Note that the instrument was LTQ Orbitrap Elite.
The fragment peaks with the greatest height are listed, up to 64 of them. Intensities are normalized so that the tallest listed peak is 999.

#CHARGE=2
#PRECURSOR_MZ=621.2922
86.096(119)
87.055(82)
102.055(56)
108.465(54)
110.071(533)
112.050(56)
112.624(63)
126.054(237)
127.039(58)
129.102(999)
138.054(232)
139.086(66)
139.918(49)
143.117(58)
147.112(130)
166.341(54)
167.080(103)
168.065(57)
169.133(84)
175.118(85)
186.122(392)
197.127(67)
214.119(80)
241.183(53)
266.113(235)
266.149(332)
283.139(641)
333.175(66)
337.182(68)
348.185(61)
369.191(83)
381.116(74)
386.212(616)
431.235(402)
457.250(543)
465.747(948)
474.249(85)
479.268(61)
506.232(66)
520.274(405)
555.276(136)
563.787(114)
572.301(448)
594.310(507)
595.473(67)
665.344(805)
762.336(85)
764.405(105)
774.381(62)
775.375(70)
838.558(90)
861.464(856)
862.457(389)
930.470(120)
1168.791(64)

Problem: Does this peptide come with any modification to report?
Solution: Yes, list phosphorylation on S3.

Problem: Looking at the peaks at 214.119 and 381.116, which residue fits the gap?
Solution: They sit 166.997 apart, and that matches serine (S) with phosphorylation (residue mass 166.998).

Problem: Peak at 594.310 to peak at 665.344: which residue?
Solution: The interval measures 71.034 and matches alanine (A), residue mass 71.037.

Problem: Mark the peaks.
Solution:
* 175.118 = y1+ +R
* 386.212 = y3+ +PN
* 457.250 = y4+ +A
* 594.310 = y5+ +H
* 665.344 = y6+ +A
* 333.175 = y6++
* 764.405 = y7+ +V
* 861.464 = y8+ +P
* 431.235 = y8++
* 214.119 = b2+ +NV
* 381.116 = b3+ +S[Phospho]
* 369.191 = y3-NH3+
* 930.470 = y9-H3PO4+
* 465.747 = y9-H3PO4++
* 283.139 = b3-H3PO4+
* 87.055 = a1+
* 186.122 = a2+
* 572.301 = precursor-H3PO4++
* 169.133 = int. PV-CO
* 197.127 = int. PV
* 110.071 = immonium H
* 862.457 = y8+ iso1

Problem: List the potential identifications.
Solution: NVS[Phospho]PVAHAPNR (confidence 99%)

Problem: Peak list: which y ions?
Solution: y1, y3, y4, y5, y6, y7 and y8.